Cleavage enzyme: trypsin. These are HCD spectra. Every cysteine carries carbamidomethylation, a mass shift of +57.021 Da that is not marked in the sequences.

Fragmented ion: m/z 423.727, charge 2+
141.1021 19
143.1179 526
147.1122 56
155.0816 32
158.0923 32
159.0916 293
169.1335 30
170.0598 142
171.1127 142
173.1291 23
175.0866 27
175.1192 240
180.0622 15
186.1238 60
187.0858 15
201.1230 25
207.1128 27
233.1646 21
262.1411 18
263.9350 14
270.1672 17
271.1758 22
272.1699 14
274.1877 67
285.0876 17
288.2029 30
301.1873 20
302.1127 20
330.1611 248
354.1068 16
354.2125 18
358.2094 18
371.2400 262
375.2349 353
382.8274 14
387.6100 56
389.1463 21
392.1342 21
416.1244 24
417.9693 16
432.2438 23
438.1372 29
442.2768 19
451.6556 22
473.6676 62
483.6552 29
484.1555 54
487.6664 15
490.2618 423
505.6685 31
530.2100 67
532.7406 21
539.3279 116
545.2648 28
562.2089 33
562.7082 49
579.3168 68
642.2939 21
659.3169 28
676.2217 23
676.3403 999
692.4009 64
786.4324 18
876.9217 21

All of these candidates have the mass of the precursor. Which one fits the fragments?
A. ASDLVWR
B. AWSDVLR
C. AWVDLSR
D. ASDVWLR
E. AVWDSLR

The answer is E.

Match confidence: almost certain
Peak labels: 143.12: a(2), 158.09: y(1)-NH3, 159.09: immonium W, 171.11: b(2), 173.13: SL-CO internal, 175.12: y(1), 201.12: SL internal, 271.18: y(2)-NH3, 288.20: y(2), 302.11: WD internal, 330.16: y(5)-NH3²⁺, 358.21: y(3)-NH3, 375.23: y(3), 389.15: WDS internal, 490.26: y(4), 659.32: y(5)-NH3, 676.34: y(5)